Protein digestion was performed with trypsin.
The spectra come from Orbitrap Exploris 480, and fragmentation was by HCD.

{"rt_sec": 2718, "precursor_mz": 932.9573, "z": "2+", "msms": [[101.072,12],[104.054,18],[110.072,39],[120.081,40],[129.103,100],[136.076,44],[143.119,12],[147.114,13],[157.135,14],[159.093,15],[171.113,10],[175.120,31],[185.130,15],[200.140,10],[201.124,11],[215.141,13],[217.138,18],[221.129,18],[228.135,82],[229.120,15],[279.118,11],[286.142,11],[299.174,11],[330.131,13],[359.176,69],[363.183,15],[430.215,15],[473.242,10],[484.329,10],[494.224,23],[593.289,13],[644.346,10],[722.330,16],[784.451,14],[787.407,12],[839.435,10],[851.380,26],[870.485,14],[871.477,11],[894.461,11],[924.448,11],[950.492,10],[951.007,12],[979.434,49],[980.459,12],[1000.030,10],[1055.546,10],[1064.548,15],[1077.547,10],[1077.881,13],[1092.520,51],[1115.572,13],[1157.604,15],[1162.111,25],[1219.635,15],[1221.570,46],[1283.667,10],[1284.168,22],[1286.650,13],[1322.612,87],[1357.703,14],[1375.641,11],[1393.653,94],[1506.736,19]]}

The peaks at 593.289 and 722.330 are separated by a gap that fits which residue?
Observed 129.041, residue mass 129.043, matched to glutamate (E).

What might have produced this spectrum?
{"LNMLATELQEEVMGMR": "99%"}

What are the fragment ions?
175.120 = y1; 363.183 = y3; 494.224 = y4; 593.289 = y5; 722.330 = y6; 851.380 = y7; 979.434 = y8; 1092.520 = y9; 1221.570 = y10; 1322.612 = y11; 1393.653 = y12; 1506.736 = y13; 228.135 = b2; 359.176 = b3; 644.346 = b6; 1375.641 = y12-H2O; 200.140 = a2; 924.448 = precursor-NH3++; 157.135 = internal LA-CO; 185.130 = internal LA; 201.124 = internal EV-CO; 229.120 = internal EV; 430.215 = internal NMLA; 101.072 = immonium Q; 104.054 = immonium M

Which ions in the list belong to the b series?
b2, b3 and b6.

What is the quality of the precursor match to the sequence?
Theoretical m/z 932.9519; mass error +5.8 ppm.